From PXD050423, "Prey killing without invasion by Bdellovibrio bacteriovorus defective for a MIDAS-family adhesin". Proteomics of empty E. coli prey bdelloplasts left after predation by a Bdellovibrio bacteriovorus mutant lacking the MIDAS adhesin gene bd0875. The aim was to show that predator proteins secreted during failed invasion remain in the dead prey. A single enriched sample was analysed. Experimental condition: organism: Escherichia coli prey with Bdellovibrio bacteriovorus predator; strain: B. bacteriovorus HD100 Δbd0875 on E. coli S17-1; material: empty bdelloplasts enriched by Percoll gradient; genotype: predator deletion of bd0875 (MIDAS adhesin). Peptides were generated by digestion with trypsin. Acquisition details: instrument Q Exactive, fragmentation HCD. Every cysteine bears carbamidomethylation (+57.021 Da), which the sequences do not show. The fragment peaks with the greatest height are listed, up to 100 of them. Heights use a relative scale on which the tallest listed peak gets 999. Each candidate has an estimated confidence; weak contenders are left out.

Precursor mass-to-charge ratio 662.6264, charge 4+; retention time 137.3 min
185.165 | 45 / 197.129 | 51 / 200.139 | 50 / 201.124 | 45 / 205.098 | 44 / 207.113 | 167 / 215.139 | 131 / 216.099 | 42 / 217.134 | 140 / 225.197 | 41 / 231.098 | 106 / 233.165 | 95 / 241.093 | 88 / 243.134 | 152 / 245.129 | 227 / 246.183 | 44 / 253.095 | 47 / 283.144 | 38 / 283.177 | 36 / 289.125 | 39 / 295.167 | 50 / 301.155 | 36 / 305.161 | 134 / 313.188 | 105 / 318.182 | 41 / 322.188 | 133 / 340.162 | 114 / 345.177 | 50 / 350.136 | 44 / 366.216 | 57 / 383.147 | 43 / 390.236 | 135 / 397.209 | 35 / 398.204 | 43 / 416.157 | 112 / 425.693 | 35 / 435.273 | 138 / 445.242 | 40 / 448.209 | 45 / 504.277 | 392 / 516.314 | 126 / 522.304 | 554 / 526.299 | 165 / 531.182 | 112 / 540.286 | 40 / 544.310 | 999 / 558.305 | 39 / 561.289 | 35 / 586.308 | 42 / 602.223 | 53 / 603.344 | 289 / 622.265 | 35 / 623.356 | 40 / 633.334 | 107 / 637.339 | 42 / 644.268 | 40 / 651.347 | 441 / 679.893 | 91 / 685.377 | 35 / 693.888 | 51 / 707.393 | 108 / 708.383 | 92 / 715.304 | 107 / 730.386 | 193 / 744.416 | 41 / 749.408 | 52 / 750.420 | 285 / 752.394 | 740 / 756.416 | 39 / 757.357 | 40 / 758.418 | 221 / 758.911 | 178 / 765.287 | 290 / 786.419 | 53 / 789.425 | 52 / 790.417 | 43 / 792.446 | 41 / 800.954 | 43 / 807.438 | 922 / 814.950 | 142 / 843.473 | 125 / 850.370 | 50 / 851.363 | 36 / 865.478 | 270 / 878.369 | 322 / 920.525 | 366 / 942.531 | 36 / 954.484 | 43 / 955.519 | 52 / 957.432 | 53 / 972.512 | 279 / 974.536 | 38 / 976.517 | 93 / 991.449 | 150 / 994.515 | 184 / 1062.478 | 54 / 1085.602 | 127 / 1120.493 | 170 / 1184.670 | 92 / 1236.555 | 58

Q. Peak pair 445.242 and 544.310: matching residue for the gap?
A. Between the peaks lies a gap of 99.068, matching valine (V), for which the residue mass is 99.068.

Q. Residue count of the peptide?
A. A total of 26 residues.

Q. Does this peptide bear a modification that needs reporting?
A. None.

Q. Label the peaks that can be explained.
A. b2+ 200.139, y2+ 246.183, b3-H2O+ 283.177, IGF internal 318.182, TSGV internal 345.177, y4+ 390.236, b5+ 445.242, y5+ 504.277, a6+ 516.314, b6-H2O+ 526.299, b6+ 544.310, PGKFQ internal 558.305, y6-NH3+ 586.308, y6+ 603.344, b7-H2O+ 623.356, b13++ 637.339, b14-NH3++ 685.377, b14++ 693.888, b15-H2O++ 749.408, y7+ 750.420, b15++ 758.418, y8-H2O+ 789.425, y8-NH3+ 790.417, y8+ 807.438, b16++ 814.950, y9+ 920.525, b10-H2O+ 955.519

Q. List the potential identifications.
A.
#1 KATSGVPGKFQTAIELVIGFVNGSVK | 0.99

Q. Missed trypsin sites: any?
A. The peptide has 2, after K1 and K9.